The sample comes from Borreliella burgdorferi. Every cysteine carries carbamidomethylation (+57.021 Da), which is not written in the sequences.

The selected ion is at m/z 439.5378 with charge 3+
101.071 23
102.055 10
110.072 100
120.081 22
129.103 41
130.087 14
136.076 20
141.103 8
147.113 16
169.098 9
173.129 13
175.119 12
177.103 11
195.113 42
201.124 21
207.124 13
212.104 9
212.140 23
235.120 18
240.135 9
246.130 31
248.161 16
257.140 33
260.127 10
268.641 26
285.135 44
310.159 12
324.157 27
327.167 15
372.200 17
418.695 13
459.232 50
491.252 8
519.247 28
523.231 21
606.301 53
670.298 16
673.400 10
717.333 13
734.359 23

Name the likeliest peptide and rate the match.
HFPHQFSGGM[Oxidation]R 99%

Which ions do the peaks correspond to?
imm Q: 101.071
imm H: 110.072
imm F: 120.081
y(1): 175.119
a(2): 257.140
b(4)++: 260.127
b(2): 285.135
b(5)++: 324.157
y(4)-CH4SO: 372.200
y(5)-CH4SO: 459.232
a(4): 491.252
b(4): 519.247
y(5): 523.231
y(6)-CH4SO: 606.301
y(6): 670.298
y(7)-CH4SO: 734.359

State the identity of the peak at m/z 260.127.
The ion b(4)++ gives the peak at m/z 260.127; it corresponds to the first 4 residues (HFPH), charge 2+.

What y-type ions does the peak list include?
y1, y5 and y6.

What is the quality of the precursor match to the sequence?
theoretical_mz=439.5366; error=+2.7 ppm.